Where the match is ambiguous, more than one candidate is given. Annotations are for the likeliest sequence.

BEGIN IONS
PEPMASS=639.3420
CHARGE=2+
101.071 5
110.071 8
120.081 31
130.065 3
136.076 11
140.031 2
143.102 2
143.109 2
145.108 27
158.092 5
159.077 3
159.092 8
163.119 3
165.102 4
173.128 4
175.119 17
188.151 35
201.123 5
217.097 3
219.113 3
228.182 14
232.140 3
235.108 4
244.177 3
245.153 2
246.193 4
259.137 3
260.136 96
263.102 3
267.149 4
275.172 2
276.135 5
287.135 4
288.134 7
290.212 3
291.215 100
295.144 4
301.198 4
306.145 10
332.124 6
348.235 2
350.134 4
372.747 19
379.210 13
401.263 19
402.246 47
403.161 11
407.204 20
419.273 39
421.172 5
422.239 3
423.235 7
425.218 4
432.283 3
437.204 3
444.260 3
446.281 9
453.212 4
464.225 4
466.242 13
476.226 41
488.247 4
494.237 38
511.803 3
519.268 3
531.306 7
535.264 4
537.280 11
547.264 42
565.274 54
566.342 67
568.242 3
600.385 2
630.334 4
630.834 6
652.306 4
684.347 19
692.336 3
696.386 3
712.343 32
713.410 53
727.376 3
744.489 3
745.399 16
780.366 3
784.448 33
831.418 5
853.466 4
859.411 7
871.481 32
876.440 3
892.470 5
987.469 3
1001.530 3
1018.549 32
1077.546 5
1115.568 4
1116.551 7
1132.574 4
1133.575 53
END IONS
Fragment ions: 291.22 y1+, 419.27 y2+, 566.34 y3+, 713.41 y4+, 784.45 y5+, 871.48 y6+, 1018.55 y7+, 260.14 b1+, 407.20 b2+, 494.24 b3+, 565.27 b4+, 712.34 b5+, 859.41 b6+, 987.47 b7+, 401.26 y2-H2O+, 402.25 y2-NH3+, 696.39 y4-NH3+, 853.47 y6-H2O+, 1001.53 y7-NH3+, 476.23 b3-H2O+, 547.26 b4-H2O+, 232.14 a1+, 379.21 a2+, 466.24 a3+, 537.28 a4+, 684.35 a5+, 831.42 a6+, 630.33 precursor-H2O++, 630.83 precursor-NH3++, 159.08 int SA, 217.10 int FS-H2O, 219.11 int AF, 235.11 int FS, 267.15 int FF-CO, 276.14 int FQ, 288.13 int FSA-H2O, 295.14 int FF, 306.15 int FSA, 453.21 int FSAF, 101.07 Q immonium, 120.08 F immonium, 145.11 whole tag
Top candidate: (itraq4)-DFSAFFQK(itraq4)
Match probability: 0.99
Calculated mass: 1276.6696 Da
Precursor mass error: -0.1 ppm
Backbone bonds with an ion: 7 of 7
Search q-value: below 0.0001
Protein: Mitochondrial proton/calcium exchanger protein (Letm1, Q9Z2I0)
Measured neutral mass: 1276.669 Da
Order taken from the database: none

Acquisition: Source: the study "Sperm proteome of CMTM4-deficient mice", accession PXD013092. The sample material stems from Mus musculus. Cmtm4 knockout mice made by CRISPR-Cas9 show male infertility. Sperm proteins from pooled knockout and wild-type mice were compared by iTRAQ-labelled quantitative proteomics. Sample conditions: material: sperm; itraq mix: Cmtm4 knockout and wild type. Cleaved with trypsin. These spectra were measured on Q Exactive.